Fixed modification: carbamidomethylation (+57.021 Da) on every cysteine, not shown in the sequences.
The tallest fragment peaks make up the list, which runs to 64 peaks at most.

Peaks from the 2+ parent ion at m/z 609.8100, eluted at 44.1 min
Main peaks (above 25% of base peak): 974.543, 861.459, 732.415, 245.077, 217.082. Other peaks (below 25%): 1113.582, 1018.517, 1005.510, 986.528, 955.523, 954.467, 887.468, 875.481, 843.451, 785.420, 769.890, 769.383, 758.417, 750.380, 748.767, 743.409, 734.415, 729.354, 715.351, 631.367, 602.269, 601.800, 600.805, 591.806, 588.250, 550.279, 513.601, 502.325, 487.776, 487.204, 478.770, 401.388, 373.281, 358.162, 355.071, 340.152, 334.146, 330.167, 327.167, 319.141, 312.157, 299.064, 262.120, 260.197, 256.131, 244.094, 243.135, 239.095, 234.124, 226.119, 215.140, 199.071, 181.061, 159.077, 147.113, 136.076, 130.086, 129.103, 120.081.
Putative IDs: {"DEIETEEIIK": "99%"}
Elemental formula: C52H87N11O22
Calculated mass: 1217.6027 Da
Precursor error: +2.2 ppm
Share of listed intensity explained: 77%
Source protein: 5-formyltetrahydrofolate cyclo-ligase (MTHFS, P49914)
Organism: Homo sapiens
Observed mass: 1217.605 Da
Residues the ladder does not order: D1-E2
Ion assignments: 861.459: y7 | 245.077: b2 | 732.415: y6 | 974.543: y8 | 217.082: a2 | 487.776: y8++ | 358.162: b3 | 843.451: y7-H2O | 243.135: EI internal | 631.367: y5 | 147.113: y1 | 600.805: prec-H2O++ | 478.770: y8-H2O++ | 260.197: y2 | 330.167: a3 | 215.140: EI-CO internal | 487.204: b4 | 502.325: y4 | 130.086: y1-NH3 | 129.103: y1-H2O | 340.152: b3-H2O | 373.281: y3 | 588.250: b5

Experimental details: Taxon: Homo sapiens. Fragmentation was carried out by HCD.